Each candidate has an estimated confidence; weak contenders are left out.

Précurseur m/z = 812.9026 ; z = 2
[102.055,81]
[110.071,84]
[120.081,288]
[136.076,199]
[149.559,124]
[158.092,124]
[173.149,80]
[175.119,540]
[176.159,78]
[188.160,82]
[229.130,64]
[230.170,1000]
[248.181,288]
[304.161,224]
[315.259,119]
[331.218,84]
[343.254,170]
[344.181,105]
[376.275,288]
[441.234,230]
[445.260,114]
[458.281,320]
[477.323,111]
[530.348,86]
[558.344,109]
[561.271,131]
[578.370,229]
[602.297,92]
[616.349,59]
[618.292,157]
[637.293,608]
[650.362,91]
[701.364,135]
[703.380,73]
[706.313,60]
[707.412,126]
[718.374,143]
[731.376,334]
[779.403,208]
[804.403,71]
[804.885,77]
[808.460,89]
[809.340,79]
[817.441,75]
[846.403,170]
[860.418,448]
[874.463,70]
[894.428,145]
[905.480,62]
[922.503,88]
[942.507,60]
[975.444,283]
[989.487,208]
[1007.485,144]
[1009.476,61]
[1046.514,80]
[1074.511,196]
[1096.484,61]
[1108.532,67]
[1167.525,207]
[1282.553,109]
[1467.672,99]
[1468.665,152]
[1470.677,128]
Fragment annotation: y1 175.12; y6 650.36; y7 779.40; y8 894.43; y10 1096.48; y11 1167.53; y12 1282.55; b1 343.25; b2 458.28; b4 616.35; b5 731.38; b6 846.40; b7 975.44; b8 1074.51; y1-17 158.09; y2-17 229.13; a1 315.26; a5 703.38; a8 1046.51; imm E 102.06; imm Y 136.08; whole tag 230.17
Assignment: (tmt)-LDASDDEVYAAAR (high)
PTMs: a TMT 6/10/11-plex tag on the N-terminus
Molecular formula: C66[13C]4H110N17[15N]O26
Monoisotopic mass: 1623.7943 Da
Share of listed intensity explained: 43%
Cleavages seen: 9 of 12
Observed mass: 1623.791 Da
Order taken from the database: Y9-A12

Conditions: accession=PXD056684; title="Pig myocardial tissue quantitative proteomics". Species sampled: Sus scrofa domesticus. The digestion used trypsin. Fragmentation was carried out by HCD, with Orbitrap Fusion as the instrument.